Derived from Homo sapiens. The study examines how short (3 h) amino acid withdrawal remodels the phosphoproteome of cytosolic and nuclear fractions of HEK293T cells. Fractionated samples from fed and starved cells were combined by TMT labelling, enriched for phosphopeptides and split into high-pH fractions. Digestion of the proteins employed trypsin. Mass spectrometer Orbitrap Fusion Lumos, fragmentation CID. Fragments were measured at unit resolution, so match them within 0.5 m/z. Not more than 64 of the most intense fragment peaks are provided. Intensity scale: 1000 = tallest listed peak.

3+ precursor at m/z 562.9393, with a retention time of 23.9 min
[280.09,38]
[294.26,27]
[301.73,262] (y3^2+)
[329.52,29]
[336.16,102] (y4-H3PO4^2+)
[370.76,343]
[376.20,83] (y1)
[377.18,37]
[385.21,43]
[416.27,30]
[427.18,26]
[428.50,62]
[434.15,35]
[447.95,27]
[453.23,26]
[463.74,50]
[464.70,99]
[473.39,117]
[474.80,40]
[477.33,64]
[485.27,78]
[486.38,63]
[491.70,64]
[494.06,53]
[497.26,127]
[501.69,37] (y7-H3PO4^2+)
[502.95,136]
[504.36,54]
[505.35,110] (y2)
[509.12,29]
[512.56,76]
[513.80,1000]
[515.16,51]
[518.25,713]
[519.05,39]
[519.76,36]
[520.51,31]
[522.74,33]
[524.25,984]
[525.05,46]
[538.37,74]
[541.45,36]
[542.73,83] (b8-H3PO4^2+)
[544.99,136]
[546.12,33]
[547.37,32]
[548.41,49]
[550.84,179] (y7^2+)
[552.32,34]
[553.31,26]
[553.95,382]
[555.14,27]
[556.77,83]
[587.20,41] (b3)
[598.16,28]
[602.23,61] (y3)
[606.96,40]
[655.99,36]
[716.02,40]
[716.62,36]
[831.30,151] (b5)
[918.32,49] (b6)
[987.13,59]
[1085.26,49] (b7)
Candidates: {"(tmt)-M(ox)PIEDSS(ph)PEK(tmt)": "99%"}
Formula: C63[13C]8H118N13[15N]2O27PS; Theoretical neutral mass: 1685.7989 Da; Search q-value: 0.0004; Stretches of unproven order: M1-I3, E4-D5